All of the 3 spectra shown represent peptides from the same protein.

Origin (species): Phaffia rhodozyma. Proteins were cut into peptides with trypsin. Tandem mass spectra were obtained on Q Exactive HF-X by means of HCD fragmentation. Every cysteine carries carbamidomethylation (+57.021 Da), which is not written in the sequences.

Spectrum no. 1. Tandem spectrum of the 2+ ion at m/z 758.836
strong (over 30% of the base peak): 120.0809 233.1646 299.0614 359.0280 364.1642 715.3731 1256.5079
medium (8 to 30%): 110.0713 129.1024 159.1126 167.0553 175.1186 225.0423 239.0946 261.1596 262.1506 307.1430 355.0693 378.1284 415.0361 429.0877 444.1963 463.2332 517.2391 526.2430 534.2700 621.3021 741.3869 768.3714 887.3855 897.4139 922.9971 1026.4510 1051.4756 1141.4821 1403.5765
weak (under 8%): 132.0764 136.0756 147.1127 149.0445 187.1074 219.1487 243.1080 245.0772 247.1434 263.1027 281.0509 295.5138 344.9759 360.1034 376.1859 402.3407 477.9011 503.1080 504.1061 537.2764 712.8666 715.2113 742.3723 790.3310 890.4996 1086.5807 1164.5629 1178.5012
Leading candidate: IFDDEEFSAVGCK [99%]
Matched peaks:
120.0809: immonium F
129.1024: y1-H2O
147.1127: y1
233.1646: a2
261.1596: b2
307.1430: y2
360.1034: DDE internal
364.1642: y3
376.1859: b3
378.1284: FDD internal
463.2332: y4
517.2391: y5-NH3
534.2700: y5
621.3021: y6
768.3714: y7
897.4139: y8
1026.4510: y9
1141.4821: y10
1256.5079: y11
1403.5765: y12

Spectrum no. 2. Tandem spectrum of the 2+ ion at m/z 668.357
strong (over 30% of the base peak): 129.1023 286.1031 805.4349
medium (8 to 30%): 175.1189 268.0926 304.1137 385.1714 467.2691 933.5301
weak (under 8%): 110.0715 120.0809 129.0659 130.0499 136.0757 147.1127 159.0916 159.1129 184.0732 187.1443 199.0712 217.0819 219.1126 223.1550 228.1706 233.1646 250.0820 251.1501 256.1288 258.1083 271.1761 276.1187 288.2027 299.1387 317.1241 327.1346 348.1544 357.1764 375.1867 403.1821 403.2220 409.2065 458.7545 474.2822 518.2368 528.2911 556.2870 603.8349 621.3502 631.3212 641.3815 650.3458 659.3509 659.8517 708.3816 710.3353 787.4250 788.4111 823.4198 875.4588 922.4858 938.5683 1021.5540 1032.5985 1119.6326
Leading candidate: [+42.0106]-SSSVKPSFWLR [99%]
Matched peaks:
120.0809: immonium F
130.0499: b1
159.0916: immonium W
175.1189: y1
199.0712: b2-H2O
217.0819: b2
228.1706: VK internal
271.1761: y2-NH3
276.1187: a3
286.1031: b3-H2O
288.2027: y2
304.1137: b3
375.1867: a4
385.1714: b4-H2O
403.1821: b4
403.2220: y6^2
458.7545: y7-NH3^2
467.2691: y7^2
474.2822: y3
518.2368: PSFW internal
603.8349: y10^2
621.3502: y4
631.3212: PSFWL internal
659.3509: prec-H2O^2
659.8517: prec-H2O^2 iso1
708.3816: y5
787.4250: y6-H2O
788.4111: y6-NH3
805.4349: y6
933.5301: y7
1032.5985: y8
1119.6326: y9

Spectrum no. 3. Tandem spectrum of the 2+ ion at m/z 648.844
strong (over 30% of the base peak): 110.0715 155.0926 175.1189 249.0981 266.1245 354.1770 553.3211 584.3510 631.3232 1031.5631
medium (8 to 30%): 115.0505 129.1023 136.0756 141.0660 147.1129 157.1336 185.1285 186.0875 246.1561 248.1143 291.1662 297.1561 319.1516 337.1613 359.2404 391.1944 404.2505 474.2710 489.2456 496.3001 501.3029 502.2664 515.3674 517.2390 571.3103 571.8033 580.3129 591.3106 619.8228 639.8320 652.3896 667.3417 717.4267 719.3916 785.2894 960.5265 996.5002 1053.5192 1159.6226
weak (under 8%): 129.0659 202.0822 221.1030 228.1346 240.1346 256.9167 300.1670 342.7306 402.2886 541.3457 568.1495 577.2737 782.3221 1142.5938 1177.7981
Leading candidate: HQAGWSDVLKR [99%]
Matched peaks:
110.0715: immonium H
129.0659: AG internal
175.1189: y1
248.1143: b2-H2O
249.0981: b2-NH3
266.1245: b2
319.1516: b3-H2O
337.1613: b3
515.3674: y4
571.3103: y10-H2O^2
571.8033: y10-NH3^2
580.3129: y10^2
717.4267: y6
782.3221: b7
960.5265: y8
1031.5631: y9
1142.5938: y10-NH3
1159.6226: y10

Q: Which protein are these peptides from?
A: Saccharopine dehydrogenase [NAD(+), L-lysine-forming] (A0A0F7SHI1).

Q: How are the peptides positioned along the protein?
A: SSSVKPSFWLR (2-12), IFDDEEFSAVGCK (48-60), HQAGWSDVLKR (103-113).

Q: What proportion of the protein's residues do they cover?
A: 35 out of 371 residues (9%).